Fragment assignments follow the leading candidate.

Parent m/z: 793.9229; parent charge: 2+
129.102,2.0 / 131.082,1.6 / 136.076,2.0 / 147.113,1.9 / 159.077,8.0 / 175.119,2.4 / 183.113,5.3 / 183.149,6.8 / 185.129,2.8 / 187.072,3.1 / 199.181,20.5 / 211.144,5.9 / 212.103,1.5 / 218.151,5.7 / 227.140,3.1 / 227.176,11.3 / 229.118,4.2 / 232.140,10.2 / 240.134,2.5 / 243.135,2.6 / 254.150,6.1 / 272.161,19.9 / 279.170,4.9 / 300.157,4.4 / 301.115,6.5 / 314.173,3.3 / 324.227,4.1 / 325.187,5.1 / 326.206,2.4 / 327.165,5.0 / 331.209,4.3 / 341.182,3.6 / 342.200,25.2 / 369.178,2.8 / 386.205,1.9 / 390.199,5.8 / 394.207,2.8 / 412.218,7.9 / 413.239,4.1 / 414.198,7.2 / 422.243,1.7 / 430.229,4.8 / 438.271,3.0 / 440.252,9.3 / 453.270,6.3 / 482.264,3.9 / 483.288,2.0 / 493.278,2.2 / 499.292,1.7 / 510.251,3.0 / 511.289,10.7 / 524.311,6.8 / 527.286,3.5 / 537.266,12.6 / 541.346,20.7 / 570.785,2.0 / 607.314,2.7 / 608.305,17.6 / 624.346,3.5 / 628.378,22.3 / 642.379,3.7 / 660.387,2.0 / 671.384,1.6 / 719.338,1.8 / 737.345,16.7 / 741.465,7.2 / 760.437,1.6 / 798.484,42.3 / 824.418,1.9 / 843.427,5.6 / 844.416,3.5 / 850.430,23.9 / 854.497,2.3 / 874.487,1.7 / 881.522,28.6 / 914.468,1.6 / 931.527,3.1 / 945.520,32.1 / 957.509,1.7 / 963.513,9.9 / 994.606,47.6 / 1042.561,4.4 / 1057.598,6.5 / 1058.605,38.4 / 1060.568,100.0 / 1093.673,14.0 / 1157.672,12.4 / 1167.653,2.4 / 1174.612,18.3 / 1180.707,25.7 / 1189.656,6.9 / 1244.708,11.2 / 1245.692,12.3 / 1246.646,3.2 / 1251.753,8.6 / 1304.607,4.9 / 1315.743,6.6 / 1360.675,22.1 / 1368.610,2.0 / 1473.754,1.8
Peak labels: y1 +K (147.113), y2 +A (218.151), y4 +GN(deam) (390.199), y5 +F (537.266), y6 +A (608.305), y7 +E (737.345), y7²⁺ (369.178), y8 +L (850.430), y9 +I (963.513), y9²⁺ (482.264), y10 +P (1060.568), y11 +N (1174.612), y13 +DA (1360.675), y14 +L (1473.754), b2 +IL (227.176), b3 +D (342.200), b4 +A (413.239), b5 +N (527.286), y1-H2O (129.102), y7-H2O (719.338), y10-H2O (1042.561), b5-NH3 (510.251), b6-NH3 (607.314), a2 (199.181), internal LDA (300.157), internal DAN (301.115), internal LEA (314.173), internal PIL (324.227), internal NPI (325.187), internal LDAN (414.198), internal NPIL (438.271), internal PILE (453.270), internal PILEA (524.311)
Proposed peptides:
1) ILDANPILEAFGN(deam)AK 95%
Mods: deamidation on N13; Chemical formula: C72H115N17O23; Calculated mass: 1585.8352 Da; Error: -2.5 ppm; Intensity explained: 40%; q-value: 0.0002

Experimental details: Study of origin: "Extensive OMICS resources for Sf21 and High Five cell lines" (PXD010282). Species listed for the study: Spodoptera frugiperda and Trichoplusia ni. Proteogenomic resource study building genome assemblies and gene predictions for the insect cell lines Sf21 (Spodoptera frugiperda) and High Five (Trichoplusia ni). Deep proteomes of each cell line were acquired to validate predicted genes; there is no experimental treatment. Conditions of this sample: strain: High Five; material: cells; extract: tryptic peptides, high pH reversed-phase prefractionated; method: MaxQuant Andromeda peak list, HCD FTMS. Proteins were subjected to digestion with trypsin. Processing: isotope clusters collapsed and converted to charge 1; other peaks left as measured.